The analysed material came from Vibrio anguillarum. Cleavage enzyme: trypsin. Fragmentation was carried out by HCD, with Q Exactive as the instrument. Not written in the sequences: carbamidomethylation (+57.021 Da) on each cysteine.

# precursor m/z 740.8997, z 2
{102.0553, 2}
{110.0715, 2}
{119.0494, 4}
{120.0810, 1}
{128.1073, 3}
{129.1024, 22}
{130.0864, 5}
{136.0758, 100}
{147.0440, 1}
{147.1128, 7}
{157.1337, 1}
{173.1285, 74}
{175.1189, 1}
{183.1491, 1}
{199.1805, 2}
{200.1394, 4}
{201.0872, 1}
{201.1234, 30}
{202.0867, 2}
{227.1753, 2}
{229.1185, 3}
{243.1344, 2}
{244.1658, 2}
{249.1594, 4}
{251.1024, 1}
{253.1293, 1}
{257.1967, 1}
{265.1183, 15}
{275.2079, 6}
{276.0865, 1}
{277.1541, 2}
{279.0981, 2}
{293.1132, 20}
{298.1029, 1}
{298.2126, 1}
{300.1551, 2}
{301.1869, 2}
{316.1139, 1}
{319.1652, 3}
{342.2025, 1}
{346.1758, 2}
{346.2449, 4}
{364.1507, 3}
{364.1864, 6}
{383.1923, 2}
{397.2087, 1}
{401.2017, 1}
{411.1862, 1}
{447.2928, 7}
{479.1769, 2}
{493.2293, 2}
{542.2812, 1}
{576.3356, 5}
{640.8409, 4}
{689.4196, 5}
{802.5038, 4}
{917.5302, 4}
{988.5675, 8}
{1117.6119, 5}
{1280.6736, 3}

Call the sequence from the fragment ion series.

Converting the precursor at m/z 740.8997 (2+) to neutral mass gives 1479.785 Da.

y fragments, read from the C-terminus, starting with one water and one proton (19.018):
y1 147.1128: +128.0950 = K
y2 275.2079: +128.0951 = K
y3 346.2449: +71.0370 = A
y4 447.2928: +101.0479 = T
y5 576.3356: +129.0428 = E
y6 689.4196: +113.0840 = L/I
y7 802.5038: +113.0842 = L/I
y8 917.5302: +115.0264 = D
y9 988.5675: +71.0373 = A
y10 1117.6119: +129.0444 = E
y11 1280.6736: +163.0617 = Y
Difference between MH+ and the last y ion: 200.12 = a gap, perhaps L/I + S, or T + V

b series, read from the N-terminus, starting from a proton (1.007):
b2 201.1234: +200.1161 = a gap, perhaps L/I + S, or T + V
b3 364.1864: +163.0630 = Y
b4 493.2293: +129.0429 = E

So far the sequence reads [200.1161]YEADLLETAKK, with masses in place of the unread parts. Leu and Ile weigh the same, so both are written L.

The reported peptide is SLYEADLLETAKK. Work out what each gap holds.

SL weighs 200.116, for the gap of 200.1161.
Calculated mass 1479.782 Da; observed 1479.785 Da.

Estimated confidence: 0.99
Peak labels: 102.0553 is immonium E, 129.1024 is y1-H2O, 130.0864 is y1-NH3, 136.0758 is immonium Y, 147.1128 is y1, 173.1285 is a2, 199.1805 is internal-LL-CO, 200.1394 is internal-AK, 201.0872 is internal-EA, 201.1234 is b2, 227.1753 is internal-LL, 229.1185 is internal-DL, 243.1344 is internal-LE, 249.1594 is internal-LY-CO, 257.1967 is y2-H2O, 265.1183 is internal-YE-CO, 275.2079 is y2, 277.1541 is internal-LY, 293.1132 is internal-YE, 298.1029 is internal-EAD-H2O, 300.1551 is internal-ADL, 301.1869 is internal-TAK, 316.1139 is internal-EAD, 342.2025 is internal-DLL, 346.1758 is b3-H2O, 346.2449 is y3, 364.1507 is internal-YEA, 364.1864 is b3, 447.2928 is y4, 479.1769 is internal-YEAD, 493.2293 is b4, 576.3356 is y5, 640.8409 is y11²⁺, 689.4196 is y6, 802.5038 is y7, 917.5302 is y8, 988.5675 is y9, 1117.6119 is y10, 1280.6736 is y11